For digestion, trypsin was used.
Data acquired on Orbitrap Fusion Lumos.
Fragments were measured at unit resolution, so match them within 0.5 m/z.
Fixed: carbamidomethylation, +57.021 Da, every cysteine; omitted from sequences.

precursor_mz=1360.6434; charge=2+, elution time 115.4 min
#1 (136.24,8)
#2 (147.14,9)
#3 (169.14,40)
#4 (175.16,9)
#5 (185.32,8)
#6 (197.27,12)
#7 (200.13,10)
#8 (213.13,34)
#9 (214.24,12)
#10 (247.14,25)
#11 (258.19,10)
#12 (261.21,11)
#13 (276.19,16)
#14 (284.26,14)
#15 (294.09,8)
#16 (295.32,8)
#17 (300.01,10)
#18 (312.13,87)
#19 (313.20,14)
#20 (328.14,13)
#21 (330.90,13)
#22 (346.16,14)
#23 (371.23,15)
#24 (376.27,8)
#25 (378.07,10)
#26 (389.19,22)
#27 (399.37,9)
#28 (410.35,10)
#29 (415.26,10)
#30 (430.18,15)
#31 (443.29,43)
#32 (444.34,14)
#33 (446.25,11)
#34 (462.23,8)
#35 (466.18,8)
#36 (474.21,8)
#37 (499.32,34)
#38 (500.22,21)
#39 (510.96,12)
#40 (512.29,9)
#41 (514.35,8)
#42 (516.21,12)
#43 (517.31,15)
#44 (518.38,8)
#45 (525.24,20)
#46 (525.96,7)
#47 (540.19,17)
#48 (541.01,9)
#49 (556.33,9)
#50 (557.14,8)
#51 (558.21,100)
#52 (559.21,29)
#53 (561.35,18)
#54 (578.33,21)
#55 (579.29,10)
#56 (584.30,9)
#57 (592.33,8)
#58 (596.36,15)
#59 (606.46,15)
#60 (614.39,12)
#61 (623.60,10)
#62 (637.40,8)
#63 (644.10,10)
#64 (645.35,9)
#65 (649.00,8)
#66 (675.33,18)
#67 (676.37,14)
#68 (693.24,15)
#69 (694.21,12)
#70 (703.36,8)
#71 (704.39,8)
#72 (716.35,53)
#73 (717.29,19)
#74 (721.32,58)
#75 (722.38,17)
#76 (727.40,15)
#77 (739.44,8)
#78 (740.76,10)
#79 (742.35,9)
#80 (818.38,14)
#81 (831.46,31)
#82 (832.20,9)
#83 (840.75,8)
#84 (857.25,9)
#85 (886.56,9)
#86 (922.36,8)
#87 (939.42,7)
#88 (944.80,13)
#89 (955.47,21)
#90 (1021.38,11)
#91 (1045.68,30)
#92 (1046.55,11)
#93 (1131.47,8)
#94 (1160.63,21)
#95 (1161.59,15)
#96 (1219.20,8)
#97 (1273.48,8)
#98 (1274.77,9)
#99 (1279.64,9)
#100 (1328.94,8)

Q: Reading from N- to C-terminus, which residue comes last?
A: K (lysine).

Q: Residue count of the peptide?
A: Its length is 24 residues.

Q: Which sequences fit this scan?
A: DPVMDYPAMAQDLLDTLDAQQIEK, probability 99%

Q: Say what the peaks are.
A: y1 147.14, y2 276.19, y3 389.19, y4 517.31, y6 716.35, y7 831.46, y9 1045.68, y10 1160.63, y11 1273.48, b2 213.13, b3 312.13, b4 443.29, b5 558.21, b6 721.32, b7 818.38, y2-H2O 258.19, y3-H2O 371.23, y4-H2O 499.32, b3-H2O 294.09, b5-H2O 540.19, b6-H2O 703.36, a2 185.32, a3 284.26, a4 415.26, a6 693.24, Y immonium 136.24, b4 isotope 444.34, b5 isotope 559.21, y6 isotope 717.29, b6 isotope 722.38, y9 isotope 1046.55, y10 isotope 1161.59

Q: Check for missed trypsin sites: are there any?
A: No.